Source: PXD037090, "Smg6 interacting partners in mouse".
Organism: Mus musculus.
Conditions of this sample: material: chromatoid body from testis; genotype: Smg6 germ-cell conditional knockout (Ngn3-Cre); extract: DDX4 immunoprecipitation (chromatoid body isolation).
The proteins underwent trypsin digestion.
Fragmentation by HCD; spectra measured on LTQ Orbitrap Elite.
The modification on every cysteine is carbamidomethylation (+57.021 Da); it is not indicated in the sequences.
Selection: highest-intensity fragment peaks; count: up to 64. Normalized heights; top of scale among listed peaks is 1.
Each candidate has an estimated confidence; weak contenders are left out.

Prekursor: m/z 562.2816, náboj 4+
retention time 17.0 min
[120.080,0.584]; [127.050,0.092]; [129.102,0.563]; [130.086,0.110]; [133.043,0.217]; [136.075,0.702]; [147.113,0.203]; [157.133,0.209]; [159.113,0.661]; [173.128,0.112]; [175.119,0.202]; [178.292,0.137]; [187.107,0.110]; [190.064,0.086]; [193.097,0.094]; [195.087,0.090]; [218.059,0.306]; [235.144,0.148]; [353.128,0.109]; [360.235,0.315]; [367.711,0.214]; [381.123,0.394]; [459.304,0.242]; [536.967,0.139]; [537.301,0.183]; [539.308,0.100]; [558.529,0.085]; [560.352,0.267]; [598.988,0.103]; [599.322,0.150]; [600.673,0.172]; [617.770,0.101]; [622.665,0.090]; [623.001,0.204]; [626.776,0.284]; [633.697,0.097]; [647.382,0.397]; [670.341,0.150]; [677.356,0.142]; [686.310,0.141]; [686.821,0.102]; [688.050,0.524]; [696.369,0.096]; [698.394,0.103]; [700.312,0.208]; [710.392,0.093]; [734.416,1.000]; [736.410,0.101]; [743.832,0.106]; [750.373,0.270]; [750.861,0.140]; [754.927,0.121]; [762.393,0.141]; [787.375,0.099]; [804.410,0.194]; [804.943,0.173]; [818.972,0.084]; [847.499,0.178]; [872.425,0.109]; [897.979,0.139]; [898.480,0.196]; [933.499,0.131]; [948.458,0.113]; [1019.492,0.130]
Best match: CGYAGEPRPTYFISSTVGKR
Confidence: 99%
Elemental formula: C99H152N28O30S; Calculated monoisotopic mass: 2245.0950 Da; Mass error: +1.0 ppm; Observed mass: 2245.097 Da; Order taken from the database: C1-G2, G5-E6, P7-Y11, G18-K19
Ions assigned:
[120.080,0.584] imm. F; [127.050,0.092] unknown; [129.102,0.563] unknown; [130.086,0.110] unknown; [133.043,0.217] a1; [136.075,0.702] imm. Y; [147.113,0.203] unknown; [157.133,0.209] unknown; [159.113,0.661] unknown; [173.128,0.112] unknown; [175.119,0.202] y1; [178.292,0.137] unknown; [187.107,0.110] unknown; [190.064,0.086] a2; [193.097,0.094] unknown; [195.087,0.090] unknown; [218.059,0.306] b2; [235.144,0.148] unknown; [353.128,0.109] a3; [360.235,0.315] y3; [367.711,0.214] y7²⁺; [381.123,0.394] b3; [459.304,0.242] y4; [536.967,0.139] y14³⁺; [537.301,0.183] y14³⁺ 13C; [539.308,0.100] unknown; [558.529,0.085] unknown; [560.352,0.267] y5; [598.988,0.103] y16³⁺; [599.322,0.150] y16³⁺ 13C; [600.673,0.172] unknown; [617.770,0.101] b11-H2O²⁺; [622.665,0.090] y17³⁺; [623.001,0.204] unknown; [626.776,0.284] b11²⁺; [633.697,0.097] unknown; [647.382,0.397] y6; [670.341,0.150] unknown; [677.356,0.142] unknown; [686.310,0.141] unknown; [686.821,0.102] unknown; [688.050,0.524] unknown; [696.369,0.096] unknown; [698.394,0.103] unknown; [700.312,0.208] b12²⁺; [710.392,0.093] unknown; [734.416,1.000] y7; [736.410,0.101] unknown; [743.832,0.106] unknown; [750.373,0.270] unknown; [750.861,0.140] unknown; [754.927,0.121] unknown; [762.393,0.141] int. PRPTYF; [787.375,0.099] unknown; [804.410,0.194] unknown; [804.943,0.173] y14²⁺; [818.972,0.084] unknown; [847.499,0.178] y8; [872.425,0.109] unknown; [897.979,0.139] y16²⁺; [898.480,0.196] y16²⁺ 13C; [933.499,0.131] y17²⁺; [948.458,0.113] unknown; [1019.492,0.130] unknown